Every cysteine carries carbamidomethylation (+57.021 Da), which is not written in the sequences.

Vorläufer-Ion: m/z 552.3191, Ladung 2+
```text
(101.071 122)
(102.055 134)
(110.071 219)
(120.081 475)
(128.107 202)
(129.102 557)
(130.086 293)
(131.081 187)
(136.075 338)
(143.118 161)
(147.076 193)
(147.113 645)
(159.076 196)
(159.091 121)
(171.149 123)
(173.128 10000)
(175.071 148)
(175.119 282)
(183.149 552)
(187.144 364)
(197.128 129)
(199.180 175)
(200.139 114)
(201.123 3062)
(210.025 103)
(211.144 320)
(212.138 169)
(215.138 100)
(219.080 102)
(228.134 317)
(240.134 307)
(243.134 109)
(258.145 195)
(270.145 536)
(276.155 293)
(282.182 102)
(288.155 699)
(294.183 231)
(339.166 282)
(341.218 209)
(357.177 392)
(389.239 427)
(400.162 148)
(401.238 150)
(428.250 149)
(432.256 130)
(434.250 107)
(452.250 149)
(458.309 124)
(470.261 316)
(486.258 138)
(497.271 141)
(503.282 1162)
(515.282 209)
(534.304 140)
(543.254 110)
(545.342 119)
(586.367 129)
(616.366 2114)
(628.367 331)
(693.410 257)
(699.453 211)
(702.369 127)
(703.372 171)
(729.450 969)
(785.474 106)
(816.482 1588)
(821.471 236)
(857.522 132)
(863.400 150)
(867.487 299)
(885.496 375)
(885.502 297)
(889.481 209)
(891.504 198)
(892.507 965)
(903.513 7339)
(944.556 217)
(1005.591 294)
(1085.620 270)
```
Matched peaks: {"y1 +K": 147.11, "y2 +E": 276.16, "y3 +L": 389.24, "y4 +N": 503.28, "y5 +I": 616.37, "y6 +I": 729.45, "y7 +S": 816.48, "y8 +S": 903.51, "b2 +SL": 201.12, "b3 +S": 288.16, "y1-H2O": 129.10, "y1-NH3": 130.09, "y2-H2O": 258.15, "y4-NH3": 486.26, "y8-H2O": 885.50, "b3-H2O": 270.15, "b4-H2O": 357.18, "b5-H2O": 470.26, "a2": 173.13, "internal SS-CO": 147.08, "internal SS": 175.07, "internal IN-CO": 200.14, "internal LE-CO": 215.14, "internal IN": 228.13, "internal LE": 243.13, "internal IIN": 341.22, "internal LSSI": 401.24, "internal SIIN": 428.25, "Imm-E": 102.06}
Top hit: SLSSIINLEK
Probability correct: 99%
Molecular formula: C48H86N12O17 | Theoretical neutral mass: 1102.6234 Da | Share of listed intensity explained: 74% | Measured neutral mass: 1102.624 Da | Order taken from the database: S1-L2

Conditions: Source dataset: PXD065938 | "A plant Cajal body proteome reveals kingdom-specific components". Sampled organism(s): Nicotiana benthamiana. Experimental condition: material: leaf nuclear fractions and isolated Cajal bodies; extract: fluorescence-activated sorted nuclei and particles, crosslink reversed; method: label-free, Orbitrap Exploris 480, top20 HCD; pooled peak list. The enzyme used for digestion was trypsin. The peak lists were processed by MaxQuant, which moves fragments of known charge to their 1+ m/z.